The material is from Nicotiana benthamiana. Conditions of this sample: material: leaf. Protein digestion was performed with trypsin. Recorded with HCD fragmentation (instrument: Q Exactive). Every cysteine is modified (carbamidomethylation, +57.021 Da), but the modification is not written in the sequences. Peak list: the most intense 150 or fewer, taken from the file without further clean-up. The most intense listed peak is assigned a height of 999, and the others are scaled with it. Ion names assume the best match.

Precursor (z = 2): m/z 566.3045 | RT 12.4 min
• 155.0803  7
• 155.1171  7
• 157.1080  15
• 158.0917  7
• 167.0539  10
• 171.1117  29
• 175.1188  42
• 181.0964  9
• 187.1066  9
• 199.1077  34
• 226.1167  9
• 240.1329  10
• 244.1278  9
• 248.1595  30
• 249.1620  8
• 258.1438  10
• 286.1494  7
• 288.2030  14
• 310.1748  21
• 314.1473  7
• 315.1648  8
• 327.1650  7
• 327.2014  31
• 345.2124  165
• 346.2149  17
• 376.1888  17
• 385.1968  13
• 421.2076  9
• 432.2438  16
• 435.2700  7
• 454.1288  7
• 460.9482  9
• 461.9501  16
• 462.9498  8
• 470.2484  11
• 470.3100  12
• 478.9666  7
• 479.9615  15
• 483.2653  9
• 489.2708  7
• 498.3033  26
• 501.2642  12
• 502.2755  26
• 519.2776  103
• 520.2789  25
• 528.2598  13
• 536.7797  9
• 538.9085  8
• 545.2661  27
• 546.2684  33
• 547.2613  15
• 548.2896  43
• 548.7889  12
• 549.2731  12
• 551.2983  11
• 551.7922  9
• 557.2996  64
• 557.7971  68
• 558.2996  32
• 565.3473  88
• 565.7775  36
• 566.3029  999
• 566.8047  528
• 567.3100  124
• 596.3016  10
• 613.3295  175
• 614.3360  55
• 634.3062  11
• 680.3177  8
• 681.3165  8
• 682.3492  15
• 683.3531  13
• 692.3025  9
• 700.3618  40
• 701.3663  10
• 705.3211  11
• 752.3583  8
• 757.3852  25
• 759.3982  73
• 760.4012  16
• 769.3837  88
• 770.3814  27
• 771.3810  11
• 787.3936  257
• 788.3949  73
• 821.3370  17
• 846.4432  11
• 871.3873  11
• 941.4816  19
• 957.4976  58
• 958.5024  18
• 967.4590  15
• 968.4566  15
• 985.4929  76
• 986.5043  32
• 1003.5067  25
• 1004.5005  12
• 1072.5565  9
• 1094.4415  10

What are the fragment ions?
* 248.1595 = y2
* 345.2124 = y3
* 432.2438 = y4
* 519.2776 = y5
* 634.3062 = y6
* 286.1494 = b2
* 498.3033 = b4
* 613.3295 = b5
* 700.3618 = b6
* 787.3936 = b7
* 985.4929 = b9
* 327.2014 = y3-H2O
* 501.2642 = y5-H2O
* 596.3016 = b5-NH3
* 682.3492 = b6-H2O
* 769.3837 = b7-H2O
* 385.1968 = b7-H2O++
* 470.3100 = a4
* 759.3982 = a7
* 957.4976 = a9
* 557.2996 = prec-H2O++
* 566.3029 = prec++
* 171.1117 = int(PT-CO)
* 181.0964 = int(PT-H2O)
* 199.1077 = int(PT)
* 249.1620 = y2 iso1
* 346.2149 = y3 iso1
* 520.2789 = y5 iso1
* 557.7971 = prec-H2O++ iso1
* 558.2996 = prec-H2O++ iso2
* 566.8047 = prec++ iso1
* 567.3100 = prec++ iso2
* 614.3360 = b5 iso1
* 683.3531 = b6-H2O iso1
* 701.3663 = b6 iso1
* 760.4012 = a7 iso1
* 770.3814 = b7-H2O iso1
* 771.3810 = b7-H2O iso2
* 788.3949 = b7 iso1
* 958.5024 = a9 iso1
* 986.5043 = b9 iso1

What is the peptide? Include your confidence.
RELVDSSPTK
Reliability: 99%

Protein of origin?
DNA-directed RNA polymerases II, IV and V subunit 3 (LOC104233993, A0A1U7X4I6, Nicotiana sylvestris), residues 210 to 219; the same sequence is also encoded elsewhere (other genes: 1).

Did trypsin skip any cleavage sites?
After R1; 1 in total.

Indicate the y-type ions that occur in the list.
y2, y3, y4, y5 and y6.